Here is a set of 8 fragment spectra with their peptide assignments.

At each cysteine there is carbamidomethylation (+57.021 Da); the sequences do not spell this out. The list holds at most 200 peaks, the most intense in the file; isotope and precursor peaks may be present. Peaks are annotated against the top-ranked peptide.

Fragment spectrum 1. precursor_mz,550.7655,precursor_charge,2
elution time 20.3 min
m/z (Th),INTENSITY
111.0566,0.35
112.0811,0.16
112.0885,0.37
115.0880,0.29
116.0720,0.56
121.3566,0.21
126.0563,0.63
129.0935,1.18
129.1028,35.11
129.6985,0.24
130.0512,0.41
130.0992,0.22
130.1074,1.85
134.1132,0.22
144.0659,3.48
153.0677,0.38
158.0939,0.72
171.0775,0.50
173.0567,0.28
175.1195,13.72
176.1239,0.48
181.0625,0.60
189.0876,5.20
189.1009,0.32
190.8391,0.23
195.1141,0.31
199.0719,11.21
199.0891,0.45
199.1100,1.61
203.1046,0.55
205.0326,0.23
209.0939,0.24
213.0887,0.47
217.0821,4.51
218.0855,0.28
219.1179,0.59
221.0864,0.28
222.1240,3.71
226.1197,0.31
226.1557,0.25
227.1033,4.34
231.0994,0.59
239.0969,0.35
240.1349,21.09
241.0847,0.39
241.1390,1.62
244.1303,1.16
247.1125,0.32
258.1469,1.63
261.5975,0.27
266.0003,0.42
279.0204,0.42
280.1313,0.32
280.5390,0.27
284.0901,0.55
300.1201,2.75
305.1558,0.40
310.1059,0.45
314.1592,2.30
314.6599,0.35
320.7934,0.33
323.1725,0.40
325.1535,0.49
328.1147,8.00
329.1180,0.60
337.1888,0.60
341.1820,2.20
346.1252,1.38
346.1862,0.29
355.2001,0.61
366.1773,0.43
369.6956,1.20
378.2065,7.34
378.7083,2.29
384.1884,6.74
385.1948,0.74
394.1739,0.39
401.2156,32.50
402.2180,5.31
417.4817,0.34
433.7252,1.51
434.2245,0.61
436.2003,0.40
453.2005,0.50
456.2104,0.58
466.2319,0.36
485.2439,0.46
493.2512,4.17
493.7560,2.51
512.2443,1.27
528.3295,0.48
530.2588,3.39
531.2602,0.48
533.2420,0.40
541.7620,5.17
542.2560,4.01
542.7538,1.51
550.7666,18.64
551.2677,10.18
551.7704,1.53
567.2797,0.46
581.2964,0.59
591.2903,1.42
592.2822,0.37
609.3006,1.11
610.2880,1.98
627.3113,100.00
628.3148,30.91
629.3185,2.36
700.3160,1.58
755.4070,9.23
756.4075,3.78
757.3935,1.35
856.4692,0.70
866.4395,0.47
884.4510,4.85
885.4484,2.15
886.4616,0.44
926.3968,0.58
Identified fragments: 175.12 -> y1 +R | 401.22 -> y3 +PE | 530.26 -> y4 +E | 627.31 -> y5 +P | 314.16 -> y5++ | 755.41 -> y6 +K | 378.21 -> y6++ | 884.45 -> y7 +E | 493.25 -> y8++ +T | 217.08 -> b2 +DT | 346.13 -> b3 +E | 700.32 -> b6 +KPE | 158.09 -> y1-NH3 | 384.19 -> y3-NH3 | 512.24 -> y4-H2O | 609.30 -> y5-H2O | 610.29 -> y5-NH3 | 305.16 -> y5-H2O++ | 369.70 -> y6-NH3++ | 866.44 -> y7-H2O | 433.73 -> y7-H2O++ | 199.07 -> b2-H2O | 328.11 -> b3-H2O | 456.21 -> b4-H2O | 189.09 -> a2 | 541.76 -> prec-H2O++ | 542.26 -> prec-NH3++ | 550.77 -> prec++ | 199.11 -> internal PE-CO | 203.10 -> internal TE-CO | 209.09 -> internal PE-H2O | 213.09 -> internal TE-H2O | 226.16 -> internal KP | 227.10 -> internal PE | 231.10 -> internal TE | 240.13 -> internal EK-H2O | 258.15 -> internal EK | 337.19 -> internal EKP-H2O | 355.20 -> internal EKP | 453.20 -> internal PEPE | 112.09 -> imm R-NH3 | 176.12 -> y1 iso1 | 218.09 -> b2 iso1 | 241.14 -> internal EK-H2O iso1 | 314.66 -> y5++ iso1 | 329.12 -> b3-H2O iso1 | 378.71 -> y6++ iso1 | 385.19 -> y3-NH3 iso1 | 402.22 -> y3 iso1 | 434.22 -> y7-H2O++ iso1 | 493.76 -> y8++ iso1 | 531.26 -> y4 iso1 | 542.75 -> prec-NH3++ iso1 | 551.27 -> prec++ iso1 | 551.77 -> prec++ iso2 | 628.31 -> y5 iso1 | 629.32 -> y5 iso2 | 756.41 -> y6 iso1 | 885.45 -> y7 iso1
Ranked matches: {"DTEKPEPER": "99%"}

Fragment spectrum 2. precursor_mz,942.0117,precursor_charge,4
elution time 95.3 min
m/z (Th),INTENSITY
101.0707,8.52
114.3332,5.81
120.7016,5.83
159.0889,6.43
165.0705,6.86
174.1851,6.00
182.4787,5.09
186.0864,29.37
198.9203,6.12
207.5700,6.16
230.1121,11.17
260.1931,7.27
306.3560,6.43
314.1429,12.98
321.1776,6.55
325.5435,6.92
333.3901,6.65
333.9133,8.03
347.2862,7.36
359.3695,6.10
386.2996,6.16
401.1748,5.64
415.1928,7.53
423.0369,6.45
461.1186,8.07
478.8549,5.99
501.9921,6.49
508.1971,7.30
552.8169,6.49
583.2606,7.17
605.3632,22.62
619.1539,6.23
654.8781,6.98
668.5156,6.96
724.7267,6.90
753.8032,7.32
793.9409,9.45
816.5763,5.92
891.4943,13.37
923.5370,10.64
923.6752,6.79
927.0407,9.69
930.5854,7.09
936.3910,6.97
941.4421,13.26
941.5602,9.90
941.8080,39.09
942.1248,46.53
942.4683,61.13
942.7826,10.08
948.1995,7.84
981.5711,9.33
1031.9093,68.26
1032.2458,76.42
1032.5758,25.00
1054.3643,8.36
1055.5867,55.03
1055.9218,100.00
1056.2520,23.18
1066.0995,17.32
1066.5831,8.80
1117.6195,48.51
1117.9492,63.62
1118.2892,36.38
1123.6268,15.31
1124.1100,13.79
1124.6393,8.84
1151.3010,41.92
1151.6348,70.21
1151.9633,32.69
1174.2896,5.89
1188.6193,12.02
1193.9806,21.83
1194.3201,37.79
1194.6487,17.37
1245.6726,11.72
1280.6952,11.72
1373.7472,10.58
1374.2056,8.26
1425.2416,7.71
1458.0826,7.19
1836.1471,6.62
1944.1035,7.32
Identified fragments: 260.19 -> y2 +IK | 605.36 -> y5 +PFT | 930.59 -> y8 +LVI | 923.54 -> y16++ | 1066.10 -> y19++ +GLD | 1123.63 -> y20++ +N[+0.9840] | 1031.91 -> y28+++ | 1055.59 -> y29+++ +A | 1117.62 -> y30+++ +W | 1151.30 -> y31+++ +T | 1193.98 -> y32+++ +Q | 186.09 -> b2 +GQ | 314.14 -> b3 +Q | 415.19 -> b4 +T | 1944.10 -> y17-NH3 | 583.26 -> b5-H2O | 230.11 -> internal QT | 101.07 -> imm Q | 159.09 -> imm W | 1032.25 -> y28+++ iso1 | 1032.58 -> y28+++ iso2 | 1055.92 -> y29+++ iso1 | 1056.25 -> y29+++ iso2 | 1117.95 -> y30+++ iso1 | 1118.29 -> y30+++ iso2 | 1151.63 -> y31+++ iso1 | 1151.96 -> y31+++ iso2 | 1194.32 -> y32+++ iso1 | 1194.65 -> y32+++ iso2
Ranked matches: {"GQQTWAPERPLVGVN[+0.9840]GLDVTSLRPFDLVIPFTIK": "90%"}

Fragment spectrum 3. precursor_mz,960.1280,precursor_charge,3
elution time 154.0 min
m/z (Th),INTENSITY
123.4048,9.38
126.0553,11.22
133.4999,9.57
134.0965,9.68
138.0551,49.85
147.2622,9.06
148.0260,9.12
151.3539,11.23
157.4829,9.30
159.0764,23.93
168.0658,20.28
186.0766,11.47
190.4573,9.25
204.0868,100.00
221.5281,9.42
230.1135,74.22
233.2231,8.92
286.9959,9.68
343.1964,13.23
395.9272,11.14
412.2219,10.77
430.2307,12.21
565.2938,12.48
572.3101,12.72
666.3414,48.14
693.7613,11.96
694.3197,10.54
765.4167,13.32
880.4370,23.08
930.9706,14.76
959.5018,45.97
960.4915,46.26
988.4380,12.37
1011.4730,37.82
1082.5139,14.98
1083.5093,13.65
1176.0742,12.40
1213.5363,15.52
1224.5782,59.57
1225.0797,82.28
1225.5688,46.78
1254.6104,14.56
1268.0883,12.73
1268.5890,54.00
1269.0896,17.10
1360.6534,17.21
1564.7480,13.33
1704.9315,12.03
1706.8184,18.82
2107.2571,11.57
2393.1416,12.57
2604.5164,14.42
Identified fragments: 565.29 -> y5 | 666.34 -> y6 +T | 765.42 -> y7 +V | 880.44 -> y8 +D | 1011.47 -> y9 +M | 1082.51 -> y10 +A | 1224.58 -> y23++ | 1268.09 -> y24++ +S | 159.08 -> b2 +SA | 230.11 -> b3 +A | 343.20 -> b4 +L | 430.23 -> b5 +S | 1254.61 -> b12 | 412.22 -> b5-H2O | 1083.51 -> y10 iso1 | 1225.08 -> y23++ iso1 | 1268.59 -> y24++ iso1 | 1269.09 -> y24++ iso2
Ranked matches: {"SAALSPNYDHVVLGGGQEAMDVTTTSTR as its M+1 isotope": "90%"}

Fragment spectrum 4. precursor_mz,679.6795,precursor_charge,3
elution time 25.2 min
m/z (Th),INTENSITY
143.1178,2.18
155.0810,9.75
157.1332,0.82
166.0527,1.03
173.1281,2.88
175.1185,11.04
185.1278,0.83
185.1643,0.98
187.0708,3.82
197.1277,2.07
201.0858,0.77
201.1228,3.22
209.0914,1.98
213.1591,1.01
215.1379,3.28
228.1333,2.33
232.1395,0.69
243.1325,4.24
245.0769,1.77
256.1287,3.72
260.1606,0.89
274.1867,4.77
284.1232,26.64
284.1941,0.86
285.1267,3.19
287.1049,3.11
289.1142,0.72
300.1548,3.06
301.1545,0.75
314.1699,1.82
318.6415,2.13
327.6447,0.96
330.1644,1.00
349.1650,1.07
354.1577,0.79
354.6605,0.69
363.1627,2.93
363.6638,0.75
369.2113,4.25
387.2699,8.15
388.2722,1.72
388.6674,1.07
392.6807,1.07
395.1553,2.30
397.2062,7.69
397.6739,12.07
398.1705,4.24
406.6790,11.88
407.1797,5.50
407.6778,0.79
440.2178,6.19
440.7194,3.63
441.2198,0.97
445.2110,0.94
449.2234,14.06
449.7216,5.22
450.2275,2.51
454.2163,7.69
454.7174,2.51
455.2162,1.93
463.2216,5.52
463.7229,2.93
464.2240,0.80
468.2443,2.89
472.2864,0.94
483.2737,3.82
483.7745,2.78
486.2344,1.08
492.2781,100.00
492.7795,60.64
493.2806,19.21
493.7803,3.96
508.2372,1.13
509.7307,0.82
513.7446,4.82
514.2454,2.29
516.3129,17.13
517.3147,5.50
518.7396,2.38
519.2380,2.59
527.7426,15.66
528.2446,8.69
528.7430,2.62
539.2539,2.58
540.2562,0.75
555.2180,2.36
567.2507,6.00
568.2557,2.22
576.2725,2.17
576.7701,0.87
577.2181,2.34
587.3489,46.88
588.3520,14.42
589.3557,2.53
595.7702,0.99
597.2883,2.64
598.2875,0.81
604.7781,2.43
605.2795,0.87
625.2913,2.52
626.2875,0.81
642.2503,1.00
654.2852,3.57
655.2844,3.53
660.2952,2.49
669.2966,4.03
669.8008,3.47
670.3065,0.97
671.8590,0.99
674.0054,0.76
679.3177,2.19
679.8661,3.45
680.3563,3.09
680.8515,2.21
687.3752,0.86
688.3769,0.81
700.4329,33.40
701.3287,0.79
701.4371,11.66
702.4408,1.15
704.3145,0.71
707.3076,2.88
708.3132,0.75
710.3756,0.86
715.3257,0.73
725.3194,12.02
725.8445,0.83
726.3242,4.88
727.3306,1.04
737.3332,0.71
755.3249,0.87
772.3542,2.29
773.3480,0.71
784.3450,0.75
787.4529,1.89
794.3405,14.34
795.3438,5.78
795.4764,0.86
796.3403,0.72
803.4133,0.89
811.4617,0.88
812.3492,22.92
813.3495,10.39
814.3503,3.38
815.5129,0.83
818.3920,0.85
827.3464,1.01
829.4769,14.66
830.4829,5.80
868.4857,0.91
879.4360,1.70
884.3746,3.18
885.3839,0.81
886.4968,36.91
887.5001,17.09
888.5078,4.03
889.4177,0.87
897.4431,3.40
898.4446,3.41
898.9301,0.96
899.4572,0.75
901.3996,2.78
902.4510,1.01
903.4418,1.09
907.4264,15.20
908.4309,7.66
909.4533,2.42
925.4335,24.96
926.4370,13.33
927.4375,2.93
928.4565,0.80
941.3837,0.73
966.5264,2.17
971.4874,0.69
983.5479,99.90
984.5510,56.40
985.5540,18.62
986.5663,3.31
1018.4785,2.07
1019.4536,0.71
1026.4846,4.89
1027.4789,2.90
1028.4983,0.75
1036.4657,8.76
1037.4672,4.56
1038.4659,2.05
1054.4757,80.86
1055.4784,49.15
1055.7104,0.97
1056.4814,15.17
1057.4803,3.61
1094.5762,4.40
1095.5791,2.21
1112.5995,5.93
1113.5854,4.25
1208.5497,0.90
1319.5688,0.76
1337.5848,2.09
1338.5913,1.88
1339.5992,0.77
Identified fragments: 175.12 -> y1 +R | 274.19 -> y2 +V | 387.27 -> y3 +L | 516.31 -> y4 +E | 587.35 -> y5 +A | 700.43 -> y6 +L | 829.48 -> y7 +E | 886.50 -> y8 +G | 983.55 -> y9 +P | 492.28 -> y9++ | 1112.60 -> y10 +E | 228.13 -> b2 +[+42.0106]-KG | 567.25 -> b5 +SDH | 654.29 -> b6 +S | 327.64 -> b6++ | 725.32 -> b7 +A | 363.16 -> b7++ | 812.35 -> b8 +S | 406.68 -> b8++ | 925.43 -> b9 +L | 463.22 -> b9++ | 1054.48 -> b10 +E | 527.74 -> b10++ | 576.27 -> b11++ +P | 1208.55 -> b12 +G | 604.78 -> b12++ | 1337.58 -> b13 +E | 669.30 -> b13++ | 725.84 -> b14++ +L | 811.46 -> y7-H2O | 868.49 -> y8-H2O | 966.53 -> y9-NH3 | 483.27 -> y9-H2O++ | 1094.58 -> y10-H2O | 318.64 -> b6-H2O++ | 707.31 -> b7-H2O | 354.16 -> b7-H2O++ | 794.34 -> b8-H2O | 397.67 -> b8-H2O++ | 907.43 -> b9-H2O | 454.22 -> b9-H2O++ | 1036.47 -> b10-H2O | 518.74 -> b10-H2O++ | 595.77 -> b12-H2O++ | 660.30 -> b13-H2O++ | 143.12 -> a1 | 539.25 -> a5 | 626.29 -> a6 | 897.44 -> a9 | 1026.48 -> a10 | 674.01 -> prec-NH3+++ | 155.08 -> internal PG | 157.13 -> internal LA-CO | 173.13 -> internal SL-CO | 185.13 -> internal LA | 185.16 -> internal LV-CO | 187.07 -> internal GE | 201.09 -> internal AE | 201.12 -> internal SL | 213.16 -> internal LV | 215.14 -> internal LE-CO | 243.13 -> internal LE | 284.12 -> internal EPG | 300.15 -> internal GEL | 314.17 -> internal ELA | 330.16 -> internal SLE | 397.21 -> internal LEPG | 468.24 -> internal PGELA | 597.29 -> internal PGELAE | 285.13 -> internal EPG iso1 | 354.66 -> b7-H2O++ iso1 | 363.66 -> b7++ iso1 | 388.27 -> y3 iso1 | 407.18 -> b8++ iso1 | 407.68 -> b8++ iso2 | 454.72 -> b9-H2O++ iso1 | 455.22 -> b9-H2O++ iso2 | 463.72 -> b9++ iso1 | 464.22 -> b9++ iso2 | 483.77 -> y9-H2O++ iso1 | 492.78 -> y9++ iso1 | 493.28 -> y9++ iso2 | 493.78 -> y9++ iso3 | 517.31 -> y4 iso1 | 519.24 -> b10-H2O++ iso1 | 528.24 -> b10++ iso1 | 528.74 -> b10++ iso2 | 540.26 -> a5 iso1 | 568.26 -> b5 iso1 | 576.77 -> b11++ iso1 | 588.35 -> y5 iso1 | 589.36 -> y5 iso2 | 598.29 -> internal PGELAE iso1 | 605.28 -> b12++ iso1 | 669.80 -> b13++ iso1 | 670.31 -> b13++ iso2 | 701.44 -> y6 iso1 | 702.44 -> y6 iso2 | 708.31 -> b7-H2O iso1 | 726.32 -> b7 iso1 | 727.33 -> b7 iso2 | 795.34 -> b8-H2O iso1 | 796.34 -> b8-H2O iso2 | 813.35 -> b8 iso1 | 814.35 -> b8 iso2 | 830.48 -> y7 iso1 | 887.50 -> y8 iso1 | 888.51 -> y8 iso2 | 898.44 -> a9 iso1 | 908.43 -> b9-H2O iso1 | 926.44 -> b9 iso1 | 927.44 -> b9 iso2 | 984.55 -> y9 iso1 | 985.55 -> y9 iso2 | 1027.48 -> a10 iso1 | 1037.47 -> b10-H2O iso1 | 1038.47 -> b10-H2O iso2 | 1055.48 -> b10 iso1 | 1056.48 -> b10 iso2 | 1057.48 -> b10 iso3 | 1095.58 -> y10-H2O iso1 | 1338.59 -> b13 iso1 | 1339.60 -> b13 iso2
Ranked matches: {"[+42.0106]-KGSDHSASLEPGELAELVR": "99%"}

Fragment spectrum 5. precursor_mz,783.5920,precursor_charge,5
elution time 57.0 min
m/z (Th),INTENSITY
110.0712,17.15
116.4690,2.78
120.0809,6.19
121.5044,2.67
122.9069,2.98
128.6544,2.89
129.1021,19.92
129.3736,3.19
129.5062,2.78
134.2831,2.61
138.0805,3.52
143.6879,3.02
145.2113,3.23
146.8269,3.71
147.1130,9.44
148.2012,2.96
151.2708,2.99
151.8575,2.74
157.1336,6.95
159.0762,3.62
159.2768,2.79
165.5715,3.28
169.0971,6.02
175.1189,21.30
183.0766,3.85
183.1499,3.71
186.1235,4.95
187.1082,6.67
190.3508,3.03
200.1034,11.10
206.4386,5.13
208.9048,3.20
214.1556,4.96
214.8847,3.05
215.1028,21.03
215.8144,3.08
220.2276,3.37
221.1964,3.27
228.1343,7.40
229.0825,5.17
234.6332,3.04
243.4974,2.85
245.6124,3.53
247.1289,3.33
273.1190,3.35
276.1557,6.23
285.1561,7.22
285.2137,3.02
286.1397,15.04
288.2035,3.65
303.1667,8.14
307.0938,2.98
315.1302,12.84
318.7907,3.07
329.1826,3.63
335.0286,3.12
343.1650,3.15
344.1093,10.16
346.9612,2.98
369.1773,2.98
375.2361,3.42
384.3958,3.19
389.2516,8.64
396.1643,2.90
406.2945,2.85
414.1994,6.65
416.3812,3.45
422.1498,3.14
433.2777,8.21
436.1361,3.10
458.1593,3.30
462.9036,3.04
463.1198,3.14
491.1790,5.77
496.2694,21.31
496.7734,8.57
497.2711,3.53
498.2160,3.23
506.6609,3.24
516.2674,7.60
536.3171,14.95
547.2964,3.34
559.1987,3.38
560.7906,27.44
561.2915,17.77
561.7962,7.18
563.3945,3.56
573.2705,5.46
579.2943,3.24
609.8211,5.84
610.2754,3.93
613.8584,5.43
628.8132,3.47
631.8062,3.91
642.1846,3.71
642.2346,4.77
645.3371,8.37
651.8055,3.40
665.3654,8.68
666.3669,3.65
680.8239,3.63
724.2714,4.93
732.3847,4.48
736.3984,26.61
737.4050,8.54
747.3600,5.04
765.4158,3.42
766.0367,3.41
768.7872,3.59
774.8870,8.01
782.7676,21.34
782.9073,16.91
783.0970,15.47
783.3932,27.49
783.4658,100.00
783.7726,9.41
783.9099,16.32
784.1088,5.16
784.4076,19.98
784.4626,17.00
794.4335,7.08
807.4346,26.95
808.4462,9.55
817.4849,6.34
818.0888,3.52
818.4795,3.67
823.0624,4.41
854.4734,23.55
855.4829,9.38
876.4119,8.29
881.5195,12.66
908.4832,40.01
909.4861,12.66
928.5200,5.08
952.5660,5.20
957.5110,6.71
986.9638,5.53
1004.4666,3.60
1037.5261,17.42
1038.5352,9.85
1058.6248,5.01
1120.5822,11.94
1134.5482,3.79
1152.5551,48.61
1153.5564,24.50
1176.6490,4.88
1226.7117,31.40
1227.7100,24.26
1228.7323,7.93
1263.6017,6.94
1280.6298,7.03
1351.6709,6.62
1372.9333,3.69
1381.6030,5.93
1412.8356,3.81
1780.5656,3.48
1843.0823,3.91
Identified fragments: 175.12 -> y1 +R | 288.20 -> y2 +L | 389.25 -> y3 +T | 536.32 -> y4 +F | 665.37 -> y5 +E | 736.40 -> y6 +A | 807.43 -> y7 +A | 908.48 -> y8 +T | 1037.53 -> y9 +E | 1152.56 -> y10 +D | 1280.63 -> y11 +Q | 229.08 -> b2 +[+42.0106]-GE | 186.12 -> y3-H2O++ | 1134.55 -> y10-H2O | 1263.60 -> y11-NH3 | 631.81 -> y11-H2O++ | 286.14 -> internal VDA | 315.13 -> internal DAQ | 414.20 -> internal VDAQ | 120.08 -> imm F | 666.37 -> y5 iso1 | 737.41 -> y6 iso1 | 909.49 -> y8 iso1 | 1038.54 -> y9 iso1 | 1153.56 -> y10 iso1
Ranked matches: {"[+42.0106]-GEARQATLEGLQEVVGRLQDRVDAQDETAAEFTLR": "90%"}

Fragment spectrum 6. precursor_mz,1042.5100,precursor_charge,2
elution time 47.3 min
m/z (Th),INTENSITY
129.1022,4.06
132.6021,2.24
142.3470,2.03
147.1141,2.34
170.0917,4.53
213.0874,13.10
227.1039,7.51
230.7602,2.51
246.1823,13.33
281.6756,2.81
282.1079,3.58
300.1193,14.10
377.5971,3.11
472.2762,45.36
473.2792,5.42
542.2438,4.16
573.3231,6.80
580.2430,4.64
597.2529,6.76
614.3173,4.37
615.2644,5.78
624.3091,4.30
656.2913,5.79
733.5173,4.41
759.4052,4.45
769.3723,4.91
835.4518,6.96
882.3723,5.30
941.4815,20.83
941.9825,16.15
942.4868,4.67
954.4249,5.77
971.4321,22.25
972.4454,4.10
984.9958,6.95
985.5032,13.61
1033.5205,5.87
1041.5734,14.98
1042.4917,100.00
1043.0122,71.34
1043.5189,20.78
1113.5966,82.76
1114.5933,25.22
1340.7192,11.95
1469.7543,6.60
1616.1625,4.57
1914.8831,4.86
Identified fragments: 147.11 -> y1 +K | 246.18 -> y2 +V | 472.28 -> y4 +PE | 573.32 -> y5 +T | 759.41 -> y6 +W | 1113.60 -> y9 +PEK | 1340.72 -> y11 +NI | 1469.75 -> y12 +E | 835.45 -> y14++ +SL | 941.48 -> y16++ +PD | 985.00 -> y17++ +S | 300.12 -> b3 +DSP | 615.26 -> b6 +DSL | 971.43 -> b9 +ENI | 129.10 -> y1-H2O | 282.11 -> b3-H2O | 597.25 -> b6-H2O | 1033.52 -> prec-H2O++ | 213.09 -> internal PD | 227.10 -> internal PE | 542.24 -> internal PDSLE | 656.29 -> internal PDSLEN | 473.28 -> y4 iso1 | 941.98 -> y16++ iso1 | 942.49 -> y16++ iso2 | 985.50 -> y17++ iso1 | 1114.59 -> y9 iso1
Ranked matches: {"DSPDSLENIPEKWTPEVK": "99%"}

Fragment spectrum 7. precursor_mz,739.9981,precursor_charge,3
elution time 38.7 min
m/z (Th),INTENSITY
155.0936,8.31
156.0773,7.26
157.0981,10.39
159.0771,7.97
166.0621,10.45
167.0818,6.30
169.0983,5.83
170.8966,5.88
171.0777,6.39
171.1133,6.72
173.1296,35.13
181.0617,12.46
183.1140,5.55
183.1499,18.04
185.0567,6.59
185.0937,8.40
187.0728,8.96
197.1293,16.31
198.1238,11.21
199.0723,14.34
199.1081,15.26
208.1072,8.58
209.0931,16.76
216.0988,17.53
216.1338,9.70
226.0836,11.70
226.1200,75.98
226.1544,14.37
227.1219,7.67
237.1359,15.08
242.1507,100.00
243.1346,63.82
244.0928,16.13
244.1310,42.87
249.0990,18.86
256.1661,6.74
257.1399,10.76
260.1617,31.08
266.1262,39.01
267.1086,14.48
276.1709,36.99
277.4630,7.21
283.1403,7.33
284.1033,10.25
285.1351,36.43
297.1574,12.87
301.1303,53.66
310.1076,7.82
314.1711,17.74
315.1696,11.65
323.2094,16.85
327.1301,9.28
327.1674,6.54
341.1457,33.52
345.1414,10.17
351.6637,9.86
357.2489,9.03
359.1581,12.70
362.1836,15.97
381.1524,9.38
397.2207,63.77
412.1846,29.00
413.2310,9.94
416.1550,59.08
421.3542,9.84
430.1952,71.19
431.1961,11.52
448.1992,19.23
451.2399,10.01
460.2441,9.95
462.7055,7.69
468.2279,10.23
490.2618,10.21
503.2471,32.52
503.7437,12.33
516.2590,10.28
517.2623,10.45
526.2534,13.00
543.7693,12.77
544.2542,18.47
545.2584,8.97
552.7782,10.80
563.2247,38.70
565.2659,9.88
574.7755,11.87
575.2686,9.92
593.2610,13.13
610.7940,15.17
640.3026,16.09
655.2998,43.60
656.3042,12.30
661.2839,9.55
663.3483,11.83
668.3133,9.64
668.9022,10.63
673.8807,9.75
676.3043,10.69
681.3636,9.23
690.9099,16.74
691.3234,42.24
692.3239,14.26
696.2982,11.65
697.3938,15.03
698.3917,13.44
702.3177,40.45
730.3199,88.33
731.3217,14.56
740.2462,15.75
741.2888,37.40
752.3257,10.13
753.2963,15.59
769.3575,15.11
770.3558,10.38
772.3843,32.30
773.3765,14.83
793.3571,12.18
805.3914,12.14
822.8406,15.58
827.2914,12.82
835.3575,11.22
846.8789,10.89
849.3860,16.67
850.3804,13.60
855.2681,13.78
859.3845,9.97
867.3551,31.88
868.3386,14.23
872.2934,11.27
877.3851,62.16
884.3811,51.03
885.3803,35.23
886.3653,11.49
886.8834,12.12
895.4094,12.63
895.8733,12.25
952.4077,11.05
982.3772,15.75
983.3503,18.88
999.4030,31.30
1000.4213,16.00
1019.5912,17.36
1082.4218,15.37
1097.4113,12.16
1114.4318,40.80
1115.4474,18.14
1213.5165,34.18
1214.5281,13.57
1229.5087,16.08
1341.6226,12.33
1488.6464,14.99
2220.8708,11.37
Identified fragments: 260.16 -> y2 +QL | 397.22 -> y3 +H | 526.25 -> y4 +E | 640.30 -> y5 +N | 769.36 -> y6 +E | 884.38 -> y7 +D | 999.40 -> y8 +N[+0.9840] | 1114.43 -> y9 +D | 1213.52 -> y10 +V | 1341.62 -> y11 +K | 1488.65 -> y12 +F | 952.41 -> y15++ +DYH | 187.07 -> b2 +AD | 315.17 -> b3 +K | 430.20 -> b4 +D | 593.26 -> b5 +Y | 730.32 -> b6 +H | 877.39 -> b7 +F | 503.25 -> b8++ +K | 552.78 -> b9++ +V | 846.88 -> b14++ | 242.15 -> y2-H2O | 243.13 -> y2-NH3 | 752.33 -> y6-NH3 | 867.36 -> y7-NH3 | 982.38 -> y8-NH3 | 1097.41 -> y9-NH3 | 886.37 -> y14-NH3++ | 297.16 -> b3-H2O | 412.18 -> b4-H2O | 859.38 -> b7-H2O | 543.77 -> b9-H2O++ | 544.25 -> b9-NH3++ | 159.08 -> a2 | 565.27 -> a5 | 359.16 -> internal DKD | 381.15 -> internal NEH | 413.23 -> internal HFK | 416.16 -> internal DYH | 448.20 -> internal YHF | 563.22 -> internal DYHF | 431.20 -> b4 iso1 | 731.32 -> b6 iso1 | 770.36 -> y6 iso1 | 885.38 -> y7 iso1 | 1214.53 -> y10 iso1
Ranked matches: {"ADKDYHFKVDN[+0.9840]DENEHQL": "99%"}

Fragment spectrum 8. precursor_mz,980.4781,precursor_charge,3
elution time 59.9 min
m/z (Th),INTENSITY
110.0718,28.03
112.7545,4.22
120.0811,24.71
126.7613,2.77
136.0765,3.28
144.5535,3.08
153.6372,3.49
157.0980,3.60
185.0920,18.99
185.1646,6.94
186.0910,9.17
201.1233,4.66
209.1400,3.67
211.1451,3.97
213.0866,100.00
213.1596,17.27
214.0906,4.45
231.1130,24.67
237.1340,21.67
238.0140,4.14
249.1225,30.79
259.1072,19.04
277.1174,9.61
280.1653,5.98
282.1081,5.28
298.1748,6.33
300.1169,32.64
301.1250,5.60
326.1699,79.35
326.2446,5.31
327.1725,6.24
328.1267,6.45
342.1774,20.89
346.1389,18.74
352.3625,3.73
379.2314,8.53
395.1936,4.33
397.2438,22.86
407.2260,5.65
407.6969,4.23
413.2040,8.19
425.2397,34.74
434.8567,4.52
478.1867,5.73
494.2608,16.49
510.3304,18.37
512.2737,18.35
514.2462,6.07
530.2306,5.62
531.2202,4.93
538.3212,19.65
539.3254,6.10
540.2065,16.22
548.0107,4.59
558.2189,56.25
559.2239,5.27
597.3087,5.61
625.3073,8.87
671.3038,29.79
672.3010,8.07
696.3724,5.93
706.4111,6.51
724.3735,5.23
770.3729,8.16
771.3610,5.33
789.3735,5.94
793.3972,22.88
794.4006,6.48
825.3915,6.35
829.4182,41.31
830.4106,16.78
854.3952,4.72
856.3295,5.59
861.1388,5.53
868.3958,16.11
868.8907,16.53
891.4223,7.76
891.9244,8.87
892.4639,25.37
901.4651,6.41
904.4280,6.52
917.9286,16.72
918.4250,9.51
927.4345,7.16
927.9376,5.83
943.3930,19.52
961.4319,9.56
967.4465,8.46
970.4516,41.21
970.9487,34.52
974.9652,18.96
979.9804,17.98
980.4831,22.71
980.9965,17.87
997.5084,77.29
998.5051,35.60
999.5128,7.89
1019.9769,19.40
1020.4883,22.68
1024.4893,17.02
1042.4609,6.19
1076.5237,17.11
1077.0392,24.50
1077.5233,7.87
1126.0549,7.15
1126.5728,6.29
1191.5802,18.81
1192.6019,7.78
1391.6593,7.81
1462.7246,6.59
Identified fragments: 342.18 -> y3 +HVS | 829.42 -> y8 | 997.51 -> y10 +PA | 1191.58 -> y12 +GH | 1391.66 -> y14 +AE | 1462.72 -> y15 +A | 789.37 -> y16++ +D | 891.42 -> y18++ +GF | 970.45 -> y20++ +SA | 1019.98 -> y21++ +V | 1076.52 -> y22++ +L | 1126.05 -> y23++ +V | 277.12 -> b2 +EF | 901.47 -> b8 | 917.93 -> y19-H2O++ | 961.43 -> y20-H2O++ | 259.11 -> b2-H2O | 346.14 -> b3-H2O | 558.22 -> b5-H2O | 671.30 -> b6-H2O | 770.37 -> b7-H2O | 249.12 -> a2 | 980.48 -> prec+++ | 282.11 -> internal SPD-H2O | 300.12 -> internal SPD | 326.17 -> internal PDL | 326.24 -> internal LVL | 379.23 -> internal PAPL | 413.20 -> internal SPDL | 425.24 -> internal PDLV | 538.32 -> internal PDLVL | 625.31 -> internal PLGGYH | 110.07 -> imm H | 120.08 -> imm F | 136.08 -> imm Y | 327.17 -> internal PDL iso1 | 539.33 -> internal PDLVL iso1 | 559.22 -> b5-H2O iso1 | 672.30 -> b6-H2O iso1 | 891.92 -> y18++ iso1 | 918.43 -> y19-H2O++ iso1 | 970.95 -> y20++ iso1 | 998.51 -> y10 iso1 | 999.51 -> y10 iso2
Ranked matches: {"EFSPDLVLVSAGFDAAEGHPAPLGGYHVS": "90%"}

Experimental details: The sample was sourced from Homo sapiens. The peptide ions were fragmented by HCD.